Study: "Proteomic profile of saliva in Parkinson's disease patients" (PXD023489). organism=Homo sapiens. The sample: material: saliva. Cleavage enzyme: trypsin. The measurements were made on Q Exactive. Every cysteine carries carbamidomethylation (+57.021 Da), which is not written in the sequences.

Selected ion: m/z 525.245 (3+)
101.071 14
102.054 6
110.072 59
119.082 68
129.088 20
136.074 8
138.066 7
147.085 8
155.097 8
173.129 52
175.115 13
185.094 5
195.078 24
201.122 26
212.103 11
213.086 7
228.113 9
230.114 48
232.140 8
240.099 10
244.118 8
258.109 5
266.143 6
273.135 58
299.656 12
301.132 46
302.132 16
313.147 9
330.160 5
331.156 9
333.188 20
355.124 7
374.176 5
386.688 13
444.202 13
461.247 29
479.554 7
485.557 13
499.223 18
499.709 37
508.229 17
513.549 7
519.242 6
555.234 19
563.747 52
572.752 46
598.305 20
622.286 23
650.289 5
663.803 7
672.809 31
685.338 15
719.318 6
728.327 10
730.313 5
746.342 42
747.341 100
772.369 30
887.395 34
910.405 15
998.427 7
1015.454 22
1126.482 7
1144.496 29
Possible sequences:
#1 TQTVEQDSSHQTGR - very strong, 99%
Molecular formula: C61H100N22O27 | Intensity explained: 55% | Backbone bonds with an ion: 11 of 13 | Cleavage: one end was not made by the enzyme
Fragment annotation:
101.071: Imm-Q
102.054: Imm-E
110.072: Imm-H
173.129: internal TV-CO
201.122: internal TV
212.103: b2-H2O
213.086: b2-NH3
230.114: b2
232.140: y2
240.099: internal EQ-H2O
258.109: internal EQ
299.656: y5++
313.147: b3-H2O
333.188: y3
386.688: y7++
444.202: y8++
461.247: y4
499.223: y9-H2O++
508.229: y9++
519.242: p-H2O+++
563.747: y10-H2O++
572.752: y10++
598.305: y5
622.286: y11++
663.803: y12-H2O++
672.809: y12++
685.338: y6
728.327: y13-NH3++
772.369: y7
887.395: y8
998.427: y9-NH3
1015.454: y9
1126.482: y10-H2O
1144.496: y10